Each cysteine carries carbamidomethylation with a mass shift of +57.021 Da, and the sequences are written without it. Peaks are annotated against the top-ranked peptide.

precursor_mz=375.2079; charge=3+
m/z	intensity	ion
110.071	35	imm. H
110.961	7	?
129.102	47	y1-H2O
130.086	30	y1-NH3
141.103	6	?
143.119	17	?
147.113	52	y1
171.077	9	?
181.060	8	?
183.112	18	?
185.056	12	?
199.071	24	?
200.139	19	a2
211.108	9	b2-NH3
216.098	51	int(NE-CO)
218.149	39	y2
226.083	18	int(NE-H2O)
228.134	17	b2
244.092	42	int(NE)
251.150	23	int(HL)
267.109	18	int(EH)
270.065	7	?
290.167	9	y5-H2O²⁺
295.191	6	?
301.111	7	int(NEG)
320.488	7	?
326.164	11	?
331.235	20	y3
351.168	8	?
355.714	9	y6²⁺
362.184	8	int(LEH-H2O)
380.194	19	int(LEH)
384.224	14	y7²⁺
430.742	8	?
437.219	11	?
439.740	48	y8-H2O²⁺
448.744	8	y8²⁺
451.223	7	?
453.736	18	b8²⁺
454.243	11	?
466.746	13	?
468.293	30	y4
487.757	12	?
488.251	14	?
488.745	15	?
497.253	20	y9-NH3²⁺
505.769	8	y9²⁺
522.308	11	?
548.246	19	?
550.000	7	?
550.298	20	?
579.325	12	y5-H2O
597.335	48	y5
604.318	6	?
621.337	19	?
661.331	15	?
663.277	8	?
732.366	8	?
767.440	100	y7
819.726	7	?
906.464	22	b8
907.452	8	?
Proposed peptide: INEGLEHLAK (confidence 0.99)
Modified residues: none; Precursor mass error: -1.3 ppm; Measured neutral mass: 1122.602 Da

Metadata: The study covers Homo sapiens and Mus musculus. The study asks what sacsin, the protein lost in the neurodegenerative ataxia ARSACS, does in neurons. Endogenous sacsin was immunoprecipitated from SH-SY5Y cells differentiated into neurons, with SACS knockout cells as the negative control, to find its interactors. Label-free proteomics compared cerebella of 5-month-old Sacs knockout and wild-type mice (3 each, each injected twice). Recorded for this sample: strain: C57BL/6; material: cerebellum; genotype: wild type; extract: whole tissue lysate (8 M urea); method: Orbitrap Exploris 480. The sample was digested using trypsin. Peptides were fragmented with HCD.